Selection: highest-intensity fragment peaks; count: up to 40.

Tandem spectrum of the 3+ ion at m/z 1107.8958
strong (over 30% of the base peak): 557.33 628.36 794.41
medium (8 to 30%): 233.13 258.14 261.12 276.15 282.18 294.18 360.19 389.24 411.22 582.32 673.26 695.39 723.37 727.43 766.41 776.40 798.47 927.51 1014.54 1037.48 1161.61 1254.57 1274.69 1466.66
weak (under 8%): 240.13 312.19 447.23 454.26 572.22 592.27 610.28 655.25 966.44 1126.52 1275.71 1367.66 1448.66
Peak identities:
276.15 → y2+
389.24 → y3+
557.33 → y5+
628.36 → y6+
727.43 → y7+
798.47 → y8+
927.51 → y9+
1014.54 → y10+
1161.61 → y11+
1274.69 → y12+
261.12 → b2+
360.19 → b3+
447.23 → b4+
723.37 → b6+
794.41 → b7+
1466.66 → b13+
258.14 → y2-H2O+
592.27 → b5-H2O+
776.40 → b7-H2O+
1448.66 → b13-H2O+
233.13 → a2+
766.41 → a7+
240.13 → int. APA
282.18 → int. LAP
294.18 → int. TPL-H2O
312.19 → int. TPL
411.22 → int. LAPE
454.26 → int. PLTAA
572.22 → int. PESEE
582.32 → int. PLTAAQ
673.26 → int. PESEET
Peptide call: PYVSYLAPESEETPLTAAQLFSEAVAPAIEK (99%)
Mass error: -1.5 ppm | Matched intensity: 89% | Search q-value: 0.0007 | Taxon: Homo sapiens | Measured neutral mass: 3320.666 Da | Residues the ladder does not order: P1-Y2, Y5-L6, P8-T13, P14-Q19, P27-A28, E30-K31

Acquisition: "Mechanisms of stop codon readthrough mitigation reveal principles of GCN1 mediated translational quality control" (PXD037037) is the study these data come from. The study covers Caenorhabditis elegans and Homo sapiens. The sample was digested using trypsin. Instrument: Q Exactive HF, HCD.